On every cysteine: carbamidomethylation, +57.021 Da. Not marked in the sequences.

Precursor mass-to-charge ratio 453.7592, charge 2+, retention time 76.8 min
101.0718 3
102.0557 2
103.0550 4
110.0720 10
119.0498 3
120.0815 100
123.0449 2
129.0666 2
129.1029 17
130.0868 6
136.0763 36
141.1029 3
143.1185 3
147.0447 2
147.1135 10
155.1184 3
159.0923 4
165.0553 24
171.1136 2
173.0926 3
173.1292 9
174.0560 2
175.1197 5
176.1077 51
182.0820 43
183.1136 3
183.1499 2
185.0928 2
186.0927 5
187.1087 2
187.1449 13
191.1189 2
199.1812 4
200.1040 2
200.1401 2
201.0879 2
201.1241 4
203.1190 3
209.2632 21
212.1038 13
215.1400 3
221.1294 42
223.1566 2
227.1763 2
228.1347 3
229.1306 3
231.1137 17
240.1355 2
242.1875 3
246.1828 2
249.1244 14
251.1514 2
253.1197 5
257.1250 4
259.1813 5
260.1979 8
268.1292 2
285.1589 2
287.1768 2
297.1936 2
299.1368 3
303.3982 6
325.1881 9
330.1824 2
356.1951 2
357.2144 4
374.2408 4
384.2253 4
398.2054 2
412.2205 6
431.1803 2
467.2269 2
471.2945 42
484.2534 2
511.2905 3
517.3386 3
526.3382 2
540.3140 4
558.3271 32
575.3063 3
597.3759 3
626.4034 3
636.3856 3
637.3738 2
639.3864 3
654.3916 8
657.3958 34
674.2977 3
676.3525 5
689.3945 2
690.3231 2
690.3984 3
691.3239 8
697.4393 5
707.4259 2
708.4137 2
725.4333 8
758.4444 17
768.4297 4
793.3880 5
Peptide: FTVSPNLK at M+1
Confidence: 90%
Modifications: none
Monoisotopic mass: 904.5018 Da
Explained intensity: 51%
Assigned peaks:
mz,ion
147.1135,y1
260.1979,y2
374.2408,y3
471.2945,y4
558.3271,y5
657.3958,y6
758.4444,y7
249.1244,b2
129.1029,y1-H2O
130.0868,y1-NH3
242.1875,y2-H2O
357.2144,y3-NH3
540.3140,y5-H2O
639.3864,y6-H2O
231.1137,b2-H2O
330.1824,b3-H2O
221.1294,a2
173.1292,internal-TV-CO
183.1136,internal-TV-H2O
185.0928,internal-SP
187.1087,internal-VS
200.1401,internal-NL-CO
201.1241,internal-TV
212.1038,internal-PN
228.1347,internal-NL
299.1368,internal-SPN
325.1881,internal-PNL
398.2054,internal-VSPN
412.2205,internal-SPNL
120.0815,immonium F

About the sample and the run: Material from Drosophila melanogaster was analysed. The digest was prepared with trypsin. The experiment used HCD for fragmentation.